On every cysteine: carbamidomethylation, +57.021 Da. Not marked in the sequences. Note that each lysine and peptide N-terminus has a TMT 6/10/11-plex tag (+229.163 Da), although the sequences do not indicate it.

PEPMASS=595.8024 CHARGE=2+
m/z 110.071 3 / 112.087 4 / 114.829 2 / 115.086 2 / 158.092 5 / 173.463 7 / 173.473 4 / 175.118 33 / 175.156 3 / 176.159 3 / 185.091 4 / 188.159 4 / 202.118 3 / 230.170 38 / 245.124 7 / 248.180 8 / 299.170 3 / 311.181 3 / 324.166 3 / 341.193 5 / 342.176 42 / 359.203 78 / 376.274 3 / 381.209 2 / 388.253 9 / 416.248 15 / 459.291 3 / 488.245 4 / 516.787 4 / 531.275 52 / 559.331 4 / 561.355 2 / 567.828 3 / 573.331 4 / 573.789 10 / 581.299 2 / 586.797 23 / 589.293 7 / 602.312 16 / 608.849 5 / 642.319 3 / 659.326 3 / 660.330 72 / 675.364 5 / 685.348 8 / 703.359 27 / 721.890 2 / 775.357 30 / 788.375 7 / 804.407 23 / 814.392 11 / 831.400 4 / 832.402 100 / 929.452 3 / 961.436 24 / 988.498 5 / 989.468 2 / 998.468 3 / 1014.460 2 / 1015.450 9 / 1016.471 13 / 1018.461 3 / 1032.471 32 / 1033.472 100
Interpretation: WDATEPSR
Reliability: very high, 99%
Chemical formula: C49[13C]4H80N13[15N]O17
Calculated monoisotopic mass: 1189.5930 Da
Precursor mass error: -2.3 ppm
Matched intensity: 68%
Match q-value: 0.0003
Source protein: Beta-xylanase (CTHT_0050050, G0SBF1)
Protein positions: 69-76
Species: Chaetomium thermophilum
Measured neutral mass: 1189.590 Da
Stretches of unproven order: none
Explained peaks:
* 112.087 = imm. R-NH3
* 158.092 = y1-NH3
* 175.118 = y1
* 185.091 = PS internal
* 230.170 = intact tag
* 245.124 = y2-NH3
* 341.193 = y3-H2O
* 342.176 = y3-NH3
* 359.203 = y3
* 388.253 = a1
* 416.248 = b1
* 488.245 = y4
* 531.275 = b2
* 586.797 = p-H2O 2+
* 589.293 = y5
* 602.312 = b3
* 642.319 = y6-H2O
* 660.330 = y6
* 675.364 = a4
* 685.348 = b4-H2O
* 703.359 = b4
* 775.357 = y7
* 804.407 = a5
* 814.392 = b5-H2O
* 832.402 = b5
* 929.452 = b6
* 998.468 = b7-H2O

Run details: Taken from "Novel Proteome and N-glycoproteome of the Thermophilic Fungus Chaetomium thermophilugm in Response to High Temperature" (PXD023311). Sample origin: Thermochaetoides thermophila. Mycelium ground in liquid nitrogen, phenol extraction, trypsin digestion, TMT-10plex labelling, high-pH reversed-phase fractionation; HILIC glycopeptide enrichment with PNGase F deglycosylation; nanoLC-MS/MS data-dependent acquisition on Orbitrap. Recorded for this sample: strain: CGMCC 3.17990; material: mycelium; medium: CCM medium; time: 3 days growth; temperature: 30, 50 and 55 °C mixed in one TMT set; fraction: 8. The proteins were cleaved with trypsin. Fragmentation was carried out by HCD, with Q Exactive Plus as the instrument.